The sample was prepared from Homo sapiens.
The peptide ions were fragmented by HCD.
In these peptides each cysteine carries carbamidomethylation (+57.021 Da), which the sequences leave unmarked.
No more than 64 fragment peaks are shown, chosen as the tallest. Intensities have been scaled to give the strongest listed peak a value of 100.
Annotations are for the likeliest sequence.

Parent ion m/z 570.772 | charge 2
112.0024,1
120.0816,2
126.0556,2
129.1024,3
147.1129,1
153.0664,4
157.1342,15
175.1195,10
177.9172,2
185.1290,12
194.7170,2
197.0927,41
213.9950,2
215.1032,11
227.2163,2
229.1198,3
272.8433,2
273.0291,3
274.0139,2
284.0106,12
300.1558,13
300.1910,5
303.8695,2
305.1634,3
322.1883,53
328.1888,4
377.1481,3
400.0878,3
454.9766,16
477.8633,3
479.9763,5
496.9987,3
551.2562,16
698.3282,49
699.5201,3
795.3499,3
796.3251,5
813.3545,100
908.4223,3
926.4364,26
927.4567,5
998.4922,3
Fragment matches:
y1 +R	175.1195
y2 +F	322.1883
y4 +ND	551.2562
y5 +F	698.3282
y6 +D	813.3545
y7 +L	926.4364
b2 +(ac)-TA	215.1032
b3 +L	328.1888
y2-NH3	305.1634
y6-H2O	795.3499
y6-NH3	796.3251
y7-H2O	908.4223
b2-H2O	197.0927
a3	300.1910
internal AL-CO	157.1342
internal AL	185.1290
internal LD	229.1198
internal ALD	300.1558
internal DFN	377.1481
immonium F	120.0816
Peptide call: (ac)-TALDFNDFR
Probability correct: 0.99
Chemical formula: C51H73N13O17; Calculated monoisotopic mass: 1139.5247 Da; Intensity explained: 83%; Bonds covered: 6 of 8; Protein match: Tryptophan 2,3-dioxygenase (TDO2, P48775); Position in protein: 136-144